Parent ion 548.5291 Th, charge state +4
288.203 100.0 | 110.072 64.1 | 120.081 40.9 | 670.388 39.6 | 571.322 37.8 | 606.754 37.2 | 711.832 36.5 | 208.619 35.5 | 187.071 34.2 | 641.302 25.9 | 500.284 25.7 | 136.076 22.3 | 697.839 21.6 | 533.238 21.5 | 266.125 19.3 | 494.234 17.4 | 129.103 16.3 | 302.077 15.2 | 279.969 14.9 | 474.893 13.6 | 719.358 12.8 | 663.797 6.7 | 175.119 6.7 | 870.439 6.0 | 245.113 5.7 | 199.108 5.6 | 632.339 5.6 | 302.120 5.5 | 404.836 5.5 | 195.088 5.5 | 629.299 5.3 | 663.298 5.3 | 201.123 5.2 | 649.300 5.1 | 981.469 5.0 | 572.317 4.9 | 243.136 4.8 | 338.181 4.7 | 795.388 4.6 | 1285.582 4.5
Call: HQIDFLSSHGYHVVAPDLR
Certainty: 99%
Formula: C99H147N29O28
Error: -4.4 ppm
Matched intensity: 64%
Cleavages seen: 12 of 18
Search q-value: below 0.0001
Precursor neutral mass: 2190.087 Da
Residues whose order the peaks leave open: H1-Q2, I3-D4, H9-Y11, P16-D17
Annotation:
m/z 175.119: y1 +R
m/z 288.203: y2 +L
m/z 500.284: y4 +PD
m/z 571.322: y5 +A
m/z 670.388: y6 +V
m/z 632.339: y11^2
m/z 719.358: y13^2 +SS
m/z 266.125: b2 +HQ
m/z 494.234: b4 +ID
m/z 641.302: b5 +F
m/z 1285.582: b11
m/z 711.832: b12^2 +H
m/z 474.893: b12^3
m/z 195.088: HG internal
m/z 201.123: LS internal
m/z 110.072: H immonium
m/z 120.081: F immonium
m/z 136.076: Y immonium

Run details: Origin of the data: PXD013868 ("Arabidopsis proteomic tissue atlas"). The biological material was derived from Arabidopsis thaliana. The sample: strain: Columbia-0; genotype: wild type. Proteolytic enzyme: trypsin. Acquisition: HCD on Q Exactive HF.